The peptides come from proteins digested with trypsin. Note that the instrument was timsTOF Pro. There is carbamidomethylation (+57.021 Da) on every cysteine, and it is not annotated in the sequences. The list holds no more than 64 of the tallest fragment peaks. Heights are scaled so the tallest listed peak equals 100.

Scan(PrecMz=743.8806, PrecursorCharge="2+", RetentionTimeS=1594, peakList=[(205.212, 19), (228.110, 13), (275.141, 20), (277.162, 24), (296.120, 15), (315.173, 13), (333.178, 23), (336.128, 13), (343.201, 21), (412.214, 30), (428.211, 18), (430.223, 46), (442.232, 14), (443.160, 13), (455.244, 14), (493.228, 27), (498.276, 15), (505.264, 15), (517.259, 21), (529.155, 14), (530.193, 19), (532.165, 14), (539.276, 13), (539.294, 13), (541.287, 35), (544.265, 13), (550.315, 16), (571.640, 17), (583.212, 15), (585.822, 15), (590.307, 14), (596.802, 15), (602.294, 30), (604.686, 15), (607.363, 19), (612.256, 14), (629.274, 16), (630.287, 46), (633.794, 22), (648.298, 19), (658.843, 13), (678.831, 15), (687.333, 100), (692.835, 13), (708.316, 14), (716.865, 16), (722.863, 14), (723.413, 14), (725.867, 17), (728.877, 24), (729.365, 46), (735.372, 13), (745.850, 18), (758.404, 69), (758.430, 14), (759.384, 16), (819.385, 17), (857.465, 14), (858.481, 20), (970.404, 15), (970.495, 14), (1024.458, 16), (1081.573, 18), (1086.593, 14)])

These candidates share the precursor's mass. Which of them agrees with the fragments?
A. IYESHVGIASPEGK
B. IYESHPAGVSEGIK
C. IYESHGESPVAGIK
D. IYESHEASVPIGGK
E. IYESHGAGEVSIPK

A, sequence IYESHVGIASPEGK. Matched b and y ions stand at 12 for A, 7 for B, 6 for C, 6 for D and 6 for E.

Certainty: confident
Peaks accounted for: 333.18 = y3 | 412.21 = y4-H2O | 430.22 = y4 | 493.23 = b4 | 517.26 = y5 | 541.29 = y11 2+ | 596.80 = y12-H2O 2+ | 602.29 = a5 | 630.29 = b5 | 678.83 = y13-NH3 2+ | 687.33 = y13 2+ | 729.37 = b6 | 735.37 = precursor-NH3 2+ | 758.40 = y8 | 857.47 = y9 | 970.50 = b9 | 1081.57 = y11